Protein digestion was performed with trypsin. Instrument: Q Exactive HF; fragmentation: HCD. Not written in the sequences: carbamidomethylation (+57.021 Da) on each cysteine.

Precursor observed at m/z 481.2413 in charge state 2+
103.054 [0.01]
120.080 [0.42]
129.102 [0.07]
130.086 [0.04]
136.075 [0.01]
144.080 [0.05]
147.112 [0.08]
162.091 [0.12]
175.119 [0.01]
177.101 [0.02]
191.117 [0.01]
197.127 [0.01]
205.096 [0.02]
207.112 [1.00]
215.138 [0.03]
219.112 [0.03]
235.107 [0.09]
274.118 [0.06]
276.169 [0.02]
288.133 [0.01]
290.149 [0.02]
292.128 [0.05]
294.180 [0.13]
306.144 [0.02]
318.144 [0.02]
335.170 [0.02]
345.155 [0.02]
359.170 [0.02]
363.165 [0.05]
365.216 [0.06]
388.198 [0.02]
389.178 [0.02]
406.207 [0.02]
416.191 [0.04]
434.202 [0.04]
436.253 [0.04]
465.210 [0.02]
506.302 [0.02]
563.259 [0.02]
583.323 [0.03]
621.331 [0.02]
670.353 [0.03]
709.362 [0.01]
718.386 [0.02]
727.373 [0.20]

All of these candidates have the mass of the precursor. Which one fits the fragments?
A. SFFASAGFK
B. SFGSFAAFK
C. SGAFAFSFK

SFGSFAAFK, labeled B. The number of matched b and y ions is 4 for A, 9 for B and 4 for C.

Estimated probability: 0.99
Peak labels: 120.080 -> immonium F; 129.102 -> y1-H2O; 130.086 -> y1-NH3; 147.112 -> y1; 177.101 -> int. FG-CO; 191.117 -> int. FA-CO; 205.096 -> int. FG; 207.112 -> a2; 219.112 -> int. FA; 235.107 -> b2; 274.118 -> b3-H2O; 276.169 -> y2-H2O; 288.133 -> int. SFA-H2O; 290.149 -> int. FAA; 292.128 -> b3; 294.180 -> y2; 306.144 -> int. SFA; 363.165 -> int. GSFA; 365.216 -> y3; 436.253 -> y4; 583.323 -> y5; 670.353 -> y6; 709.362 -> y7-H2O; 727.373 -> y7